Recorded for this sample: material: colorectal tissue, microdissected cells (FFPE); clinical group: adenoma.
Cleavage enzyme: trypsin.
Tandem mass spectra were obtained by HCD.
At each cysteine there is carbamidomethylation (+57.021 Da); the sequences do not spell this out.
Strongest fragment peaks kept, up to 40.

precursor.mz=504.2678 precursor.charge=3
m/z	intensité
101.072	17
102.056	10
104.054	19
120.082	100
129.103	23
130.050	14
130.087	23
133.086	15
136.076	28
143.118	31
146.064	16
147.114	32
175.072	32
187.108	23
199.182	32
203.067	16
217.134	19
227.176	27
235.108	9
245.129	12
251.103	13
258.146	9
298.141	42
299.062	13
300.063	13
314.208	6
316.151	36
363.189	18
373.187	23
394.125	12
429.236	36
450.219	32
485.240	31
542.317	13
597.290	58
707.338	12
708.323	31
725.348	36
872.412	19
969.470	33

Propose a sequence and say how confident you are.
{"DSLILPFQFSSEK": "99%"}

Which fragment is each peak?
| m/z | ion |
|---|---|
| 101.072 | Q immonium |
| 102.056 | E immonium |
| 120.082 | F immonium |
| 129.103 | y1-H2O |
| 130.087 | y1-NH3 |
| 147.114 | y1 |
| 175.072 | a2 |
| 199.182 | internal LI-CO |
| 203.067 | b2 |
| 217.134 | internal PF-CO |
| 227.176 | internal LI |
| 235.108 | internal FS |
| 245.129 | internal PF |
| 258.146 | y2-H2O |
| 298.141 | b3-H2O |
| 314.208 | internal SLI |
| 316.151 | b3 |
| 363.189 | y3 |
| 373.187 | internal PFQ |
| 429.236 | b4 |
| 450.219 | y4 |
| 485.240 | y8++ |
| 542.317 | b5 |
| 597.290 | y5 |
| 707.338 | y6-H2O |
| 708.323 | y6-NH3 |
| 725.348 | y6 |
| 872.412 | y7 |
| 969.470 | y8 |

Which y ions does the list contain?
y1, y3, y4, y5, y6, y7 and y8.

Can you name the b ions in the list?
b2, b3, b4 and b5.

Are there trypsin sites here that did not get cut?
Zero missed sites.

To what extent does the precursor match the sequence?
m/z (calc) = 504.2644; error = +6.7 ppm.